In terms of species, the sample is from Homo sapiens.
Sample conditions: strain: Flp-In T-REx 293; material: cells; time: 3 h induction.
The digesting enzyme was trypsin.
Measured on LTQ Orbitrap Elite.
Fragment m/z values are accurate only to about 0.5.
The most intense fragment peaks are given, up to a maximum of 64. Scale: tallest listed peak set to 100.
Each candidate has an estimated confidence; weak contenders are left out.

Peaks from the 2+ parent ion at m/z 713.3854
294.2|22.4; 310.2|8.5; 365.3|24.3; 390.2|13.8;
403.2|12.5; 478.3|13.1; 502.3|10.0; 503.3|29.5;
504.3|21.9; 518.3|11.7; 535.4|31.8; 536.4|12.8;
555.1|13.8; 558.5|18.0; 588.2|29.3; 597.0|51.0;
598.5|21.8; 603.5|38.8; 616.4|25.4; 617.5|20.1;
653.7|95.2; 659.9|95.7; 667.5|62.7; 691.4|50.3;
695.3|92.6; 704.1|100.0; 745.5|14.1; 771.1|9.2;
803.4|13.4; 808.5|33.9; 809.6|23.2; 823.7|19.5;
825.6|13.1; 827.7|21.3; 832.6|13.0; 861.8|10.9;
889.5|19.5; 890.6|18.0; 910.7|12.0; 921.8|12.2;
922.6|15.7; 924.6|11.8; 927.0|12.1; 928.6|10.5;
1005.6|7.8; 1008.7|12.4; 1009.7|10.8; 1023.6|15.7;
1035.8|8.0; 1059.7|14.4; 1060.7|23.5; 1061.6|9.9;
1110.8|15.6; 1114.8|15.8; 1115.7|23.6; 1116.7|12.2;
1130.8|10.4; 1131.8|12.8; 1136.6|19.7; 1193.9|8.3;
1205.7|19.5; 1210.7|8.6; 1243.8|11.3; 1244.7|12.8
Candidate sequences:
1. TTR[+6.0201]LWAPDSPNR[+6.0201]: 0.50
2. YFAQEALTVLSLA: 0.10
More than one sequence is compatible with the scan.
Annotation under the best match:
691.4  y6
365.3  b3 +TTR[+6.0201]
478.3  b4 +L
832.6  b7 +WAP
1131.8  b10 +DSP
603.5  y10-H2O^2
704.1  prec-H2O^2